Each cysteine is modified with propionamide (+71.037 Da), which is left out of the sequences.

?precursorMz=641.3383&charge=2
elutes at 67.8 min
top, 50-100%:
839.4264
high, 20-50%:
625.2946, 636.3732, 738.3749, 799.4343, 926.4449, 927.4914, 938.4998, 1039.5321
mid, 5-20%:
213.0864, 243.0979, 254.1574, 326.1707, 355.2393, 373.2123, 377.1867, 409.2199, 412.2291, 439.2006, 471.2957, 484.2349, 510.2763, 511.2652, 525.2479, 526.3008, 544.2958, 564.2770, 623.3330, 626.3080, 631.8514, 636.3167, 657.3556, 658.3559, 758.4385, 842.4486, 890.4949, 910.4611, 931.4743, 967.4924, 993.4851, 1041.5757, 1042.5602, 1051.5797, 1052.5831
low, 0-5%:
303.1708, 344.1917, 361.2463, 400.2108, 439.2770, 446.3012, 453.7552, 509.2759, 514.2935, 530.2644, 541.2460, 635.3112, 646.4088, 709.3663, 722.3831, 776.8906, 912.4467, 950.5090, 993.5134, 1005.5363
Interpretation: ETLVTLDFTSR
P(correct): 99%
Modified residues: none; Theoretical neutral mass: 1280.6612 Da; Error: +0.6 ppm; Intensity explained: 34%; Backbone bonds with an ion: 6 of 10; Protein: Lethal(2) giant larvae protein homolog 1 (LLGL1, Q15334); Location: 329-339; Species: Homo sapiens; Peptide ends: one end was not made by the enzyme
Fragment ions: y4 510.2763, y5 625.2946, y6 738.3749, y7 839.4264, y8 938.4998, y9 1051.5797, y9^2 526.3008, b5 544.2958, b2-H2O 213.0864, b3-H2O 326.1707

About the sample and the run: The sample material stems from Homo sapiens. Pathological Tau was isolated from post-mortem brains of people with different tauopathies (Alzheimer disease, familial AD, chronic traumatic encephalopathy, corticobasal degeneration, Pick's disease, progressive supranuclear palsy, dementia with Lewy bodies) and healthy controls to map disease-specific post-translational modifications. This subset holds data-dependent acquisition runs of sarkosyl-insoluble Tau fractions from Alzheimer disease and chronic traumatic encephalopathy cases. Sample details: material: cerebral cortex; clinical group: Alzheimer disease; extract: sarkosyl-insoluble fraction. Digestion enzyme: trypsin. Spectrometer: timsTOF Pro.